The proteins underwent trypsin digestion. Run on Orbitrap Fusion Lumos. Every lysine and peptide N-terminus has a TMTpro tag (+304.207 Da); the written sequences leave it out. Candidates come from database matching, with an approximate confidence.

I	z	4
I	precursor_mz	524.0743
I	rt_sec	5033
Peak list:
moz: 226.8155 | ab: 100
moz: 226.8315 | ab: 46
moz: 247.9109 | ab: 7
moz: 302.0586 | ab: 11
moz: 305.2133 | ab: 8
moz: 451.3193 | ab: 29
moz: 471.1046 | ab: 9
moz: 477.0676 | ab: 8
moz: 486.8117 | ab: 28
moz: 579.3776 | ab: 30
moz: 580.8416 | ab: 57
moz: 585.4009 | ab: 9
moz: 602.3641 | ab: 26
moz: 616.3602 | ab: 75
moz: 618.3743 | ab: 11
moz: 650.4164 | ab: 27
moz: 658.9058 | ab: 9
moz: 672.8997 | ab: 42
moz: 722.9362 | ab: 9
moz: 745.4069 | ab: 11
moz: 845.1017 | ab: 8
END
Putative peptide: RVLALDMGALVAGAK 99%
Precursor mass error: -0.3 ppm
Explained intensity: 53%
What each peak is:
  616.36 b9 2+
  580.84 b8 2+
  672.90 b10 2+
  579.38 y3
  451.32 y1
  486.81 b6 2+
  650.42 y4
  305.21 intact tag